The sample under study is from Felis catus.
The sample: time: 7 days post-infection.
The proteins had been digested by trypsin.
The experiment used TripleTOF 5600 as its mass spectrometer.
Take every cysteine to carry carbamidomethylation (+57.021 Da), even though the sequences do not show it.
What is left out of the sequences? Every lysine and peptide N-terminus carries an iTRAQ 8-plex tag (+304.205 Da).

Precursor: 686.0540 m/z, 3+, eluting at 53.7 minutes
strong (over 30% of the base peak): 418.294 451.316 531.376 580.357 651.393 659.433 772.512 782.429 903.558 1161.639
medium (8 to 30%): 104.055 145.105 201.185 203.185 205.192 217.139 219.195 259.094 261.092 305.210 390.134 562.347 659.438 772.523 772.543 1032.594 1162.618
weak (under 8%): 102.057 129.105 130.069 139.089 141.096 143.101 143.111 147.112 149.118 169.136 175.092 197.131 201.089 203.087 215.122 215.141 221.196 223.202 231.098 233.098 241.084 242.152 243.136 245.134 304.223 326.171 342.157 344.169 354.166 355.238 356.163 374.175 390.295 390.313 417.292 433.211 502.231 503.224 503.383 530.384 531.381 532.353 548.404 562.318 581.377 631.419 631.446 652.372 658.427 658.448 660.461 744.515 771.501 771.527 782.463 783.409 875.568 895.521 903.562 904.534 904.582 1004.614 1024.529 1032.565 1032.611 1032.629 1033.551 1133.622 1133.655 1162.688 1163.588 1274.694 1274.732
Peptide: LIQLMEEIMAEK
Confidence in the match: 0.99
Elemental formula: C77[13C]14H158N20[15N]2O26S2; Monoisotopic mass: 2055.1569 Da; Explained intensity: 40%; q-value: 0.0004; From protein: RNA helicase (DDX17, A0ABI7YED6); Organism: Felis catus; Observed mass: 2055.140 Da
Ion assignments:
* 418.294 = b1
* 1161.639 = b7
* 651.393 = y3
* 451.316 = y1
* 782.429 = y4
* 580.357 = y2
* 305.210 = intact tag
* 104.055 = imm. M
* 772.523 = b4
* 659.438 = b3
* 390.134 = internal MEE
* 562.347 = y2-H2O
* 390.295 = a1
* 503.383 = a2
* 1274.732 = b8
* 895.521 = y5
* 903.562 = b5
* 374.175 = internal LME
* 1004.614 = a6
* 1133.655 = a7
* 875.568 = a5
* 631.446 = a3
* 1032.611 = b6
* 531.381 = b2
* 356.163 = internal LME-H2O
* 502.231 = internal QLME